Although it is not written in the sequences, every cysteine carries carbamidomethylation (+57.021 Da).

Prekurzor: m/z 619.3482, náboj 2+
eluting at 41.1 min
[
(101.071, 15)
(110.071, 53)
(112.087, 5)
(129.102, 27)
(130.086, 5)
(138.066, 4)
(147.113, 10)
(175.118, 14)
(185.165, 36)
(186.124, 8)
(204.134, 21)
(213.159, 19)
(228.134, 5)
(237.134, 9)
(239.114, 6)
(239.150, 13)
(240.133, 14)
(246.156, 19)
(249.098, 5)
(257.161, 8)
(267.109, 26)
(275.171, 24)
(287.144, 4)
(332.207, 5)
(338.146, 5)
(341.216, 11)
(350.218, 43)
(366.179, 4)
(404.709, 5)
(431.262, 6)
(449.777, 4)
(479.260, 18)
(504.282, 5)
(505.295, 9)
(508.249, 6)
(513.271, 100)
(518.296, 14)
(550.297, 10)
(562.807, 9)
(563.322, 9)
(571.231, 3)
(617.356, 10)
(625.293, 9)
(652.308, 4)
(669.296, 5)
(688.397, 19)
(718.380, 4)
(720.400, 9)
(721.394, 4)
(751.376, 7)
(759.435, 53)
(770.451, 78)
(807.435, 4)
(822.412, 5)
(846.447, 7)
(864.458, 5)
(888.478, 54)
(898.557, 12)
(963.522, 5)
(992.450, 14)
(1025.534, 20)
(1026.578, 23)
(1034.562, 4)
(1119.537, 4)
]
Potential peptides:
* IVHEAAVSGVAGK (65%)
* LVHEAAVSGVAGK (30%)
Assigned peaks (first sequence):
[
(101.071, 15) "?"
(110.071, 53) "Imm-H"
(112.087, 5) "?"
(129.102, 27) "y1-H2O"
(130.086, 5) "y1-NH3"
(138.066, 4) "?"
(147.113, 10) "y1"
(175.118, 14) "?"
(185.165, 36) "a2"
(186.124, 8) "y2-H2O"
(204.134, 21) "y2"
(213.159, 19) "b2"
(228.134, 5) "internal GVA"
(237.134, 9) "internal VH"
(239.114, 6) "internal HE-CO"
(239.150, 13) "?"
(240.133, 14) "?"
(246.156, 19) "?"
(249.098, 5) "internal HE-H2O"
(257.161, 8) "y3-H2O"
(267.109, 26) "internal HE"
(275.171, 24) "y3"
(287.144, 4) "?"
(332.207, 5) "b3-H2O"
(338.146, 5) "internal HEA"
(341.216, 11) "?"
(350.218, 43) "b3"
(366.179, 4) "internal VHE"
(404.709, 5) "?"
(431.262, 6) "y5"
(449.777, 4) "?"
(479.260, 18) "b4"
(504.282, 5) "?"
(505.295, 9) "?"
(508.249, 6) "?"
(513.271, 100) "y11++"
(518.296, 14) "y6"
(550.297, 10) "b5"
(562.807, 9) "y12++"
(563.322, 9) "?"
(571.231, 3) "?"
(617.356, 10) "y7"
(625.293, 9) "?"
(652.308, 4) "?"
(669.296, 5) "?"
(688.397, 19) "y8"
(718.380, 4) "?"
(720.400, 9) "b7"
(721.394, 4) "?"
(751.376, 7) "?"
(759.435, 53) "y9"
(770.451, 78) "?"
(807.435, 4) "b8"
(822.412, 5) "?"
(846.447, 7) "b9-H2O"
(864.458, 5) "b9"
(888.478, 54) "y10"
(898.557, 12) "?"
(963.522, 5) "b10"
(992.450, 14) "?"
(1025.534, 20) "y11"
(1026.578, 23) "?"
(1034.562, 4) "b11"
(1119.537, 4) "?"
]

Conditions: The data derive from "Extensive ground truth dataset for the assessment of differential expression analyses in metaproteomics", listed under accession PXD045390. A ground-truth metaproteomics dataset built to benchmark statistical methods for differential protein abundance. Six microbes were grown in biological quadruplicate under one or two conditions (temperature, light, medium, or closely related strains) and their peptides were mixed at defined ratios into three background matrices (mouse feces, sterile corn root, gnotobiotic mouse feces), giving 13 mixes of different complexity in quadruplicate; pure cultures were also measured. Digested with trypsin. The spectra come from Orbitrap Exploris 480, and fragmentation was by HCD.